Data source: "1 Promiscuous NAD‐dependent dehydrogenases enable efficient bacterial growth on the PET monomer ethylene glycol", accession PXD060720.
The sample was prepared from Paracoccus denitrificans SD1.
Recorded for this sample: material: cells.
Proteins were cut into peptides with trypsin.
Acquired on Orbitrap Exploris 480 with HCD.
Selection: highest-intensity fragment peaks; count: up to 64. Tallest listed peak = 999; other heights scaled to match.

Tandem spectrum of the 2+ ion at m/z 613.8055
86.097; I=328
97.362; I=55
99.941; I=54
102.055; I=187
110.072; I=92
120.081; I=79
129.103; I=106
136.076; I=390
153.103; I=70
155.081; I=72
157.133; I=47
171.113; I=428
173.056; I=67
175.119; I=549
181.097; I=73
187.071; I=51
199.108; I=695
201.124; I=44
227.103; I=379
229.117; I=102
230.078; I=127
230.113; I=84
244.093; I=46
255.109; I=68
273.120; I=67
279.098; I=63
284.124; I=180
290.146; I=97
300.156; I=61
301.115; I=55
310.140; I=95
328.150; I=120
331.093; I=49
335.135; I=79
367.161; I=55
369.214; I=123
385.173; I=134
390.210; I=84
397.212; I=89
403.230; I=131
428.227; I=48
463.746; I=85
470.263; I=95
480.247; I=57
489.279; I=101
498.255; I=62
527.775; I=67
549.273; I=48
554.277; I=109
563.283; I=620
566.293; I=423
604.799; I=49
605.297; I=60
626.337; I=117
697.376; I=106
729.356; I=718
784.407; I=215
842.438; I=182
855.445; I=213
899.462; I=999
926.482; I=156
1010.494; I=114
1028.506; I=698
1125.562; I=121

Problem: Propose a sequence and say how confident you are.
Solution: {"TPEGLYYIDR": 0.99}

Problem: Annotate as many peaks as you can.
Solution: y_1 at 175.119; y_2 at 290.146; y_3 at 403.230; y_4 at 566.293; y_5 at 729.356; y_6 at 842.438; y_7 at 899.462; y_8 at 1028.506; y_9 at 1125.562; y_9 2+ at 563.283; b_2 at 199.108; b_3 at 328.150; b_4 at 385.173; b_5 at 498.255; y_2-NH3 at 273.120; y_8-H2O at 1010.494; y_9-H2O 2+ at 554.277; b_2-H2O at 181.097; b_3-H2O at 310.140; b_4-H2O at 367.161; b_5-H2O at 480.247; a_2 at 171.113; a_3 at 300.156; a_5 at 470.263; parent-H2O 2+ at 604.799; parent-NH3 2+ at 605.297; int(EG) at 187.071; int(ID-CO) at 201.124; int(PE) at 227.103; int(ID) at 229.117; int(PEG) at 284.124; imm(L/I) at 86.097; imm(E) at 102.055; imm(Y) at 136.076

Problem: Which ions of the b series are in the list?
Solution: b2, b3, b4 and b5.

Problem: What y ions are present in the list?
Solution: y1, y2, y3, y4, y5, y6, y7, y8 and y9.

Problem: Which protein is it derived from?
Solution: ErfK/YbiS/YcfS/YnhG family protein (Pden_4043, A1B9B5), residues 77 to 86.

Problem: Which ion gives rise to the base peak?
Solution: Peak at m/z 899.462, assigned y_7: the last 7 residues (GLYYIDR), charge 1+.